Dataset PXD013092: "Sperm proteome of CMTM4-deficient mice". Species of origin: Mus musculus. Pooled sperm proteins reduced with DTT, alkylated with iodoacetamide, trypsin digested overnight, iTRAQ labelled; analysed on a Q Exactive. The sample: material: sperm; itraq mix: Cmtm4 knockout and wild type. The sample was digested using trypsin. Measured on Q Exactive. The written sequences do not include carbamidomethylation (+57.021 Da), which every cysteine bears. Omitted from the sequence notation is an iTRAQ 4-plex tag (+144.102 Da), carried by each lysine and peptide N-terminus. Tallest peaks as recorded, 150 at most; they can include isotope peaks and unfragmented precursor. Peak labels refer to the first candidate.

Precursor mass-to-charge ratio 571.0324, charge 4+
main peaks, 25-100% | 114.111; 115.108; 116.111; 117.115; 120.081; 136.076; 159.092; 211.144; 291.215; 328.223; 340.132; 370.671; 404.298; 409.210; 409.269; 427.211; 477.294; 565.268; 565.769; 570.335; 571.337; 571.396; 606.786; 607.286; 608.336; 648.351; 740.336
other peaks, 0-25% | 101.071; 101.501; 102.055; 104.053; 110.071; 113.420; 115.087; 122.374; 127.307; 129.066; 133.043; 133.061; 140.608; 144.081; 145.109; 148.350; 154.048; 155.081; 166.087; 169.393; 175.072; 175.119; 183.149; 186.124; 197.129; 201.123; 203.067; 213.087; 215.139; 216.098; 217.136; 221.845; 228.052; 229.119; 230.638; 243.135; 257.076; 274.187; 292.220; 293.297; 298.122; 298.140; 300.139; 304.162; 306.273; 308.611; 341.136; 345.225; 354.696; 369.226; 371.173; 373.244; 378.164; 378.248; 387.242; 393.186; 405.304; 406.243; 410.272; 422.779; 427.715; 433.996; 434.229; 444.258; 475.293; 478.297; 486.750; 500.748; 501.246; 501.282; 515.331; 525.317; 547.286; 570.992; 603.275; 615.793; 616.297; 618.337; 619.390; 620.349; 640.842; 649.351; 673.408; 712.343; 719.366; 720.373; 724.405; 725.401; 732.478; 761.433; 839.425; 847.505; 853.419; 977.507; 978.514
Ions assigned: 101.071 = imm Q; 102.055 = imm E; 104.053 = imm M; 110.071 = imm H; 114.111 = reporter ion; 115.108 = reporter ion; 116.111 = reporter ion; 117.115 = reporter ion; 120.081 = imm F; 145.109 = tag ion; 159.092 = imm W; 230.638 = y2-17^2; 274.187 = y1-17; 291.215 = y1; 292.220 = y1 13C; 370.671 = b5^2; 371.173 = b5^2 13C; 378.164 = int. FET; 427.211 = b6^2; 427.715 = b6^2 13C; 477.294 = y2; 478.297 = y2 13C; 500.748 = b7^2; 501.246 = b7^2 13C; 565.268 = b8^2; 565.769 = b8^2 13C; 603.275 = b4; 606.786 = b9-18^2; 607.286 = b9-18^2 13C; 608.336 = y3; 615.793 = b9^2; 616.297 = b9^2 13C; 712.343 = a5; 719.366 = y4-17; 720.373 = y4-17 13C; 740.336 = b5; 853.419 = b6
Peptide: EEAEHLFETLSDQMWK
Estimated probability: 99%
Not ruled out: none
PTMs: only the fixed ones; Elemental formula: C96[13C]6H153N23[15N]2O32S; Monoisotopic mass: 2280.0976 Da; Error: +1.3 ppm; Matched intensity: 47%; Backbone bonds with an ion: 9 of 15; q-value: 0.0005; Protein: Tektin-5 (Tekt5, G5E8A8); Residues: 319-334; Precursor neutral mass: 2280.100 Da